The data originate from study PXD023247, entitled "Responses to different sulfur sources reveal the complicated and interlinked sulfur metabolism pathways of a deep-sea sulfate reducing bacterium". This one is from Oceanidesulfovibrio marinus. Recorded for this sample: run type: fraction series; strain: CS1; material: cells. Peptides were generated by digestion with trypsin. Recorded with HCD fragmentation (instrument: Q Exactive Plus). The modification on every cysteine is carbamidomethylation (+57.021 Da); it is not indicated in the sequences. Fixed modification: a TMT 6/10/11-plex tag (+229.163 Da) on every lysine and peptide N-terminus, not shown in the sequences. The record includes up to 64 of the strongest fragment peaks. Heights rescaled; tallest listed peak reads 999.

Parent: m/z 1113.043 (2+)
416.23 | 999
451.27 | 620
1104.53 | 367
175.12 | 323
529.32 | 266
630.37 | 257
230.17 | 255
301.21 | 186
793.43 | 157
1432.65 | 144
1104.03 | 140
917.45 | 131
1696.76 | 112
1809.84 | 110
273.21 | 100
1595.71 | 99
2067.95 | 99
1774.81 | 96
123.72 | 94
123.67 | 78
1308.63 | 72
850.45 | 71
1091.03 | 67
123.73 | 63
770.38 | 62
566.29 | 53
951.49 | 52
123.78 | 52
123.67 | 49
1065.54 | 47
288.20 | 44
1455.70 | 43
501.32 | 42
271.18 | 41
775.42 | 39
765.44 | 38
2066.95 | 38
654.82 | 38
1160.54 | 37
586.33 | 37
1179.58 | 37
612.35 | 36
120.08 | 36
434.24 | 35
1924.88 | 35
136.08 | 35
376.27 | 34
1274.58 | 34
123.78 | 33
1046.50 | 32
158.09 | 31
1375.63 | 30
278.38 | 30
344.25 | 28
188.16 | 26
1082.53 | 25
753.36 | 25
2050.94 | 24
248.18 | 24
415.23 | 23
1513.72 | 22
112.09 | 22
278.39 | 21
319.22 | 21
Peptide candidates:
#1 ADITYGTNNEFGFDYLR, probability 99%
Modified residues: only the fixed ones
Backbone bonds with an ion: 15 of 16
Protein: Protein translocase subunit SecA (secA, A0A6P1ZP92)
Protein's organism: Oceanidesulfovibrio marinus
Annotated peaks: b2 416.23, y3 451.27, parent-NH3^2+ 1104.53, y1 175.12, b3 529.32, b4 630.37, whole tag 230.17, b1 301.21, b5 793.43, y12 1432.65, parent-H2O^2+ 1104.03, y7 917.45, y14 1696.76, y15 1809.84, a1 273.21, y13 1595.71, b14 1774.81, b10 1308.63, b6 850.45, y6 770.38, y4 566.29, b7 951.49, b8 1065.54, y2 288.20, b11 1455.70, a3 501.32, y2-NH3 271.18, b5-H2O 775.42, a5 765.44, y9 1160.54, b9 1179.58, b4-H2O 612.35, immonium F 120.08, y3-NH3 434.24, y16 1924.88, immonium Y 136.08, y10 1274.58, y8 1046.50, y1-NH3 158.09, y11 1375.63, y6-NH3 753.36, b16 2050.94, immonium R-NH3 112.09